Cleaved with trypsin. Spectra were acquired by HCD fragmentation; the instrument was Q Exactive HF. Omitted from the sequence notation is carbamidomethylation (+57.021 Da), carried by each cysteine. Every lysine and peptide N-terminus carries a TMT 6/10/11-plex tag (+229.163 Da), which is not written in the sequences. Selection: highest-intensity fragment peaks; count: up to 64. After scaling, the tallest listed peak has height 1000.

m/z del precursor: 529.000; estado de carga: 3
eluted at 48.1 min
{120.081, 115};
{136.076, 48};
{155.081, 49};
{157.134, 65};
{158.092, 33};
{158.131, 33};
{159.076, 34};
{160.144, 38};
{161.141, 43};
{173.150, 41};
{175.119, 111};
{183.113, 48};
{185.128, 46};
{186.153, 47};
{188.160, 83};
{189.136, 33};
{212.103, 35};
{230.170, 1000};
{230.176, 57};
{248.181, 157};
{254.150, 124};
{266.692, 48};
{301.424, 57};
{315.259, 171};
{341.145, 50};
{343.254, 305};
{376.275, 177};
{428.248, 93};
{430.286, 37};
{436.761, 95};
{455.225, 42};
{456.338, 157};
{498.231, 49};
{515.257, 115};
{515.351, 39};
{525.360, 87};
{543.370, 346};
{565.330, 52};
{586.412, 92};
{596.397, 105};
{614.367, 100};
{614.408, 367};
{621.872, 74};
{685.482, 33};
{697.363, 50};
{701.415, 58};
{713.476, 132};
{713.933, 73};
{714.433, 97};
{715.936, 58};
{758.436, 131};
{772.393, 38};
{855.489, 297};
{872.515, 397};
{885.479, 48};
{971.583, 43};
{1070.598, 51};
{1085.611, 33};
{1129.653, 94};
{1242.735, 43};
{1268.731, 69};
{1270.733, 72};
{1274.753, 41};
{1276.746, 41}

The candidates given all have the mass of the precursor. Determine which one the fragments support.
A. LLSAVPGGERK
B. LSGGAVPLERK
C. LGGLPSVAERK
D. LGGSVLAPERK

A, sequence LLSAVPGGERK. b and y ions with a match: 14 for A, 7 for B, 5 for C and 5 for D.

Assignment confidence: very high
Assignments: {"y1": 376.28, "y2²⁺": 266.69, "y6": 872.52, "y6²⁺": 436.76, "y7": 971.58, "y9": 1129.65, "y9²⁺": 565.33, "y10": 1242.74, "y10²⁺": 621.87, "b1": 343.25, "b2": 456.34, "b3": 543.37, "b4": 614.41, "b5": 713.48, "y2-NH3": 515.35, "y4-NH3": 701.42, "y5-NH3": 758.44, "y6-NH3": 855.49, "y6-NH3²⁺": 428.25, "b3-H2O": 525.36, "b4-H2O": 596.40, "a1": 315.26, "a4": 586.41, "a5": 685.48, "int(PG)": 155.08, "int(SA)": 159.08, "int(PGG)": 212.10, "int(VPG)": 254.15, "int(PGGE)": 341.15, "whole tag": 230.17}